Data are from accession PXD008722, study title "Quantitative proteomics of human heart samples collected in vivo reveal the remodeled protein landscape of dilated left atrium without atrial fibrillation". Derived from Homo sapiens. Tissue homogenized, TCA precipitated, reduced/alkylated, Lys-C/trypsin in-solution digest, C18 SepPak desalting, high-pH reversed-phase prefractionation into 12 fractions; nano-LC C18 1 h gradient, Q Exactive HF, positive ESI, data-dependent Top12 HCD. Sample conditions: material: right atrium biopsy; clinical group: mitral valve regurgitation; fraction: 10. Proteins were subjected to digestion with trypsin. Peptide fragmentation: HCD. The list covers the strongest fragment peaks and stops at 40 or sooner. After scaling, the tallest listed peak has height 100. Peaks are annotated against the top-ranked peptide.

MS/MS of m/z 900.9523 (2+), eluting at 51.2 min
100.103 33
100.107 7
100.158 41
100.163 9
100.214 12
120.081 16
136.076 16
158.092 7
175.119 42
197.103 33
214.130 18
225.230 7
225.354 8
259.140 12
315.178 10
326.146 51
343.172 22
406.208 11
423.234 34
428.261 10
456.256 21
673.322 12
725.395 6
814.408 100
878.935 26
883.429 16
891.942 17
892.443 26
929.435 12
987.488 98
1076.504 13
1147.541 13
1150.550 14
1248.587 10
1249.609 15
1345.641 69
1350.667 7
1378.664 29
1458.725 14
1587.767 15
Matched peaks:
175.119 → y1 +R
423.234 → y3 +FT
814.408 → y6 +YVE
929.435 → y7 +D
1076.504 → y8 +F
1147.541 → y9 +A
1248.587 → y10 +T
1345.641 → y11 +P
673.322 → y11(2+)
1458.725 → y12 +L
1587.767 → y13 +E
214.130 → b2 +GR
343.172 → b3 +E
456.256 → b4 +L
725.395 → b7 +PTA
987.488 → b9 +FD
1150.550 → b10 +Y
1249.609 → b11 +V
1378.664 → b12 +E
158.092 → y1-NH3
259.140 → y2-NH3
406.208 → y3-NH3
197.103 → b2-NH3
326.146 → b3-NH3
315.178 → a3
428.261 → a4
1350.667 → a12
891.942 → precursor-H2O(2+)
892.443 → precursor-NH3(2+)
120.081 → imm F
136.076 → imm Y
Peptide: GRELPTAFDYVEFTR (prob. 0.99)
Elemental formula: C82H121N21O25
Calculated mass: 1799.8842 Da
Share of listed intensity explained: 83%
Cleavages seen: 12 of 14
Taxon: Homo sapiens
Precursor neutral mass: 1799.890 Da
Order not shown by the fragments: G1-R2, F13-T14